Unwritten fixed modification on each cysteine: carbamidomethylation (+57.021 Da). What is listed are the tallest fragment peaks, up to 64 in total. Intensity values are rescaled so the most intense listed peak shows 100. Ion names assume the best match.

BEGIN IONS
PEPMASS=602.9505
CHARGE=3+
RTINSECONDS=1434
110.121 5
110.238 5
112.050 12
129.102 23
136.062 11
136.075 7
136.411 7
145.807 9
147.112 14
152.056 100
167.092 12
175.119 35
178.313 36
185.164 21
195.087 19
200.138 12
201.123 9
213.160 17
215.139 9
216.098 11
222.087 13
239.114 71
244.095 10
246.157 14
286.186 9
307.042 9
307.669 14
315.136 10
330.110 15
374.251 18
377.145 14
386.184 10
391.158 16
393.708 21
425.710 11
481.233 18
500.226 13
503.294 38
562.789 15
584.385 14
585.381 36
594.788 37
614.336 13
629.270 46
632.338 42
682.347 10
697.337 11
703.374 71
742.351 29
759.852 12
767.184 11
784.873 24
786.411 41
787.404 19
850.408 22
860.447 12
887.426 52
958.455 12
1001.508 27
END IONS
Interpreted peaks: y1 +R = 175.119 | y3 +AK = 374.251 | y4 +E = 503.294 | y5 +E = 632.338 | y6 +A = 703.374 | y7 +M(ox) = 850.408 | y7²⁺ = 425.710 | y13²⁺ = 784.873 | b2 +TH = 239.114 | b3 +F = 386.184 | b4 +N = 500.226 | b5 +E = 629.270 | b5²⁺ = 315.136 | b6 +L = 742.351 | y2-NH3 = 286.186 | y5-H2O²⁺ = 307.669 | y7-CH4SO = 786.411 | y7-CH4SO²⁺ = 393.708 | y9-CH4SO = 1001.508
Possible identities:
#1 THFNELSQM(ox)AEEAKR 99%
Modified residues: oxidation on M9
Formula: C75H119N23O27S
Monoisotopic mass: 1805.8366 Da
Organism: Arabidopsis thaliana
Residues the ladder does not order: T1-H2, S7-Q8, A13-K14

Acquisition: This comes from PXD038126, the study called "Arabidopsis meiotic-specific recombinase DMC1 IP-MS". Organism(s): Arabidopsis thaliana. Digest: trypsin. Note that the data were acquired on Orbitrap Fusion Lumos with HCD fragmentation.